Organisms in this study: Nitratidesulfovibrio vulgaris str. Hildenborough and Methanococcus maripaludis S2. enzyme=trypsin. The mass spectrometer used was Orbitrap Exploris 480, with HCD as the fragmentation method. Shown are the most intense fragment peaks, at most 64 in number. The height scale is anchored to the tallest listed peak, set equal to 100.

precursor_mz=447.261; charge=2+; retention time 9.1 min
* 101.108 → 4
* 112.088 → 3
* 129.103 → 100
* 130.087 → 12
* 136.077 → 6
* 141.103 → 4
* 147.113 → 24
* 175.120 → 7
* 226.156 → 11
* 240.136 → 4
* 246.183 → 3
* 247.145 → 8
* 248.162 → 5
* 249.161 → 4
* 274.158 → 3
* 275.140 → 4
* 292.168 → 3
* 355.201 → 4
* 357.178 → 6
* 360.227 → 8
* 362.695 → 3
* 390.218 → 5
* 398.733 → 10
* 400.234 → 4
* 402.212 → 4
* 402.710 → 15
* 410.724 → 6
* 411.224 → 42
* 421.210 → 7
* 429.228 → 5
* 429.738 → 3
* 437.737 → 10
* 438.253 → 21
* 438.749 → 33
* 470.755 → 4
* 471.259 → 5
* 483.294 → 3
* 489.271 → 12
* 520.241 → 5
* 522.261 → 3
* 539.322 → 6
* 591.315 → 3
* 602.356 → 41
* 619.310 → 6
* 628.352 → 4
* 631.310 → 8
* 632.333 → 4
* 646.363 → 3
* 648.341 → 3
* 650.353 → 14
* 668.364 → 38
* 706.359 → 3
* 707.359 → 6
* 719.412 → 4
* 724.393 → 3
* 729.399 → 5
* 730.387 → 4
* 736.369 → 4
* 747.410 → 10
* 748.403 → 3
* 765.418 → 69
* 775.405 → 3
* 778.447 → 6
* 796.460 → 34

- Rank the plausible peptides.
  KYIENVK
Reliability: very strong

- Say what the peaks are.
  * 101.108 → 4 a(1)+
* 112.088 → 3 none
* 129.103 → 100 y(1)-H2O+
* 130.087 → 12 y(1)-NH3+
* 136.077 → 6 Imm-Y
* 141.103 → 4 none
* 147.113 → 24 y(1)+
* 175.120 → 7 none
* 226.156 → 11 none
* 240.136 → 4 none
* 246.183 → 3 y(2)+
* 247.145 → 8 none
* 248.162 → 5 none
* 249.161 → 4 none
* 274.158 → 3 b(2)-H2O+
* 275.140 → 4 b(2)-NH3+
* 292.168 → 3 b(2)+
* 355.201 → 4 none
* 357.178 → 6 internal IEN
* 360.227 → 8 y(3)+
* 362.695 → 3 none
* 390.218 → 5 none
* 398.733 → 10 none
* 400.234 → 4 none
* 402.212 → 4 none
* 402.710 → 15 none
* 410.724 → 6 none
* 411.224 → 42 none
* 421.210 → 7 none
* 429.228 → 5 none
* 429.738 → 3 none
* 437.737 → 10 none
* 438.253 → 21 p-H2O++
* 438.749 → 33 p-NH3++
* 470.755 → 4 none
* 471.259 → 5 y(4)-H2O+
* 483.294 → 3 none
* 489.271 → 12 y(4)+
* 520.241 → 5 internal YIEN
* 522.261 → 3 none
* 539.322 → 6 none
* 591.315 → 3 none
* 602.356 → 41 y(5)+
* 619.310 → 6 none
* 628.352 → 4 none
* 631.310 → 8 b(5)-NH3+
* 632.333 → 4 none
* 646.363 → 3 none
* 648.341 → 3 b(5)+
* 650.353 → 14 none
* 668.364 → 38 none
* 706.359 → 3 none
* 707.359 → 6 none
* 719.412 → 4 a(6)+
* 724.393 → 3 none
* 729.399 → 5 b(6)-H2O+
* 730.387 → 4 b(6)-NH3+
* 736.369 → 4 none
* 747.410 → 10 b(6)+
* 748.403 → 3 none
* 765.418 → 69 y(6)+
* 775.405 → 3 none
* 778.447 → 6 none
* 796.460 → 34 none

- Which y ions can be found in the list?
  y1, y2, y3, y4, y5 and y6.

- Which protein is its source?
  Radical-activating enzyme (act, Q6LZP4, Methanococcus maripaludis), residues 251 to 257.